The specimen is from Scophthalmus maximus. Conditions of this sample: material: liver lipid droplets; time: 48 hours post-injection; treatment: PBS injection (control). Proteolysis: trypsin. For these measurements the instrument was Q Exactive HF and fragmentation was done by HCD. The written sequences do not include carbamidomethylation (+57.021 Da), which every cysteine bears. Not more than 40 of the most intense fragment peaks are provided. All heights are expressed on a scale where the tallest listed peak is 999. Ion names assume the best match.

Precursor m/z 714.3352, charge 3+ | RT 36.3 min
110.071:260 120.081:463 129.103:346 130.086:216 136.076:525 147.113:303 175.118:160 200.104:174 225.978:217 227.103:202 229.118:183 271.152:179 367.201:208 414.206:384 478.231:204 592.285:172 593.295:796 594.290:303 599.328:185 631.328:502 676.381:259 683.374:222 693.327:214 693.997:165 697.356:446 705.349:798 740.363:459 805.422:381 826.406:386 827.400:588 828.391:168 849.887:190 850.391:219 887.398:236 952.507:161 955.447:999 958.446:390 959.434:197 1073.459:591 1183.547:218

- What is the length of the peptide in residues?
  Peptide length = 18 residues.

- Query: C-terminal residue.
  Lysine, K.

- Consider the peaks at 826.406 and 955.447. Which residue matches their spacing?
  A difference of 129.041 is observed; it matches glutamate (E), residue mass 129.043.

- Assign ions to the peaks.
  955.447: b8
593.295: y5
1073.459: y9
136.076: Imm-Y
120.081: Imm-F
740.363: y6
697.356: b6
958.446: y8
826.406: b7
129.103: y1-H2O
147.113: y1
887.398: y7
1183.547: b10
130.086: y1-NH3
367.201: y3
478.231: b8++
227.103: int PE
229.118: int LD
271.152: b2
592.285: b10++

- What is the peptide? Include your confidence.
  NRPLTDEELDAM[Oxidation]FPEGYK - 99%

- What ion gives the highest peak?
  m/z 955.447: b8, the first 8 residues (NRPLTDEE), charge 1+.

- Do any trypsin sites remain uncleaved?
  None present.